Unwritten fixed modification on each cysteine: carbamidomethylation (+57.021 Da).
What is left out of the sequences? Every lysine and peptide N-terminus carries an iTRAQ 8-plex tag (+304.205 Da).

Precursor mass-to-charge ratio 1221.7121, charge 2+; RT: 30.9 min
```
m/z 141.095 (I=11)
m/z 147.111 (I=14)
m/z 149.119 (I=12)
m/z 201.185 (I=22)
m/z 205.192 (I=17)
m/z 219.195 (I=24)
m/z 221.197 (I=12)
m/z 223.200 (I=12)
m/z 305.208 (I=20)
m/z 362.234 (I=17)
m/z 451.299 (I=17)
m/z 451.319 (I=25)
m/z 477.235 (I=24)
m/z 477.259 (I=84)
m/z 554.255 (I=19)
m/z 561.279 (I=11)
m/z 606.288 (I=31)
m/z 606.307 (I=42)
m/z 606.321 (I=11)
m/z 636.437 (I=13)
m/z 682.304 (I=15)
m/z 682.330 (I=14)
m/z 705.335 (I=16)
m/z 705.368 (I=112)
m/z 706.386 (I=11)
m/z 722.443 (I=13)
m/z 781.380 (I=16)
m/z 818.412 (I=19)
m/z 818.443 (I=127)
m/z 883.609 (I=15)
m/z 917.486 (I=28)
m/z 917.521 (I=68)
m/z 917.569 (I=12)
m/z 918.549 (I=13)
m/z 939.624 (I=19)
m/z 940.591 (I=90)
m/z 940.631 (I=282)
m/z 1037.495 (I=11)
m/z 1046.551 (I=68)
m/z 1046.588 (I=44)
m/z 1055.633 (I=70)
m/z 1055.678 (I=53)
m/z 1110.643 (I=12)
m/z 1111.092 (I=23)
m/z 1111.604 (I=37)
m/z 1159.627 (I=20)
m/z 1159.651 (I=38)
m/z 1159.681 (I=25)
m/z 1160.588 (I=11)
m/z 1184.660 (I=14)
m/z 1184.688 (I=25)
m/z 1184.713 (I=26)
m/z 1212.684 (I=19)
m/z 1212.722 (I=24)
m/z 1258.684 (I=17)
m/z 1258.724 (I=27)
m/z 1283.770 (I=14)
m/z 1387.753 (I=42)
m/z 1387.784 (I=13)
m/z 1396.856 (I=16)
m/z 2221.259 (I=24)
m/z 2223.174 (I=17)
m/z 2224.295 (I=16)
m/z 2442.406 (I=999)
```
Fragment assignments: 451.319 -> y1, 883.609 -> y2, 940.631 -> y3, 1055.678 -> y4, 1184.713 -> y5, 1283.770 -> y6, 1396.856 -> y7, 362.234 -> b1, 477.259 -> b2, 606.307 -> b3, 705.368 -> b4, 818.443 -> b5, 917.521 -> b6, 1046.551 -> b7, 1159.651 -> b8, 1258.724 -> b9, 1387.753 -> b10, 1212.722 -> precursor-H2O^2, 2442.406 -> precursor
Best candidate: GDEVIVELVEN[Deamidated]GKK
Assignment confidence: 99%
Modifications: deamidation on N11
Formula: C87[13C]21H184N25[15N]3O34
Precursor error: -2.0 ppm
Share of listed intensity explained: 69%
Protein: Myosin heavy chain 11 (MYH11, A0ABI7XLU1)
Protein positions: 55-68
Species: Felis catus
Observed mass: 2441.410 Da
Order not shown by the fragments: none

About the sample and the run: The specimen is from Felis catus. Sample conditions: time: 7 days post-infection. For digestion, trypsin was used. The measurements were made on TripleTOF 5600.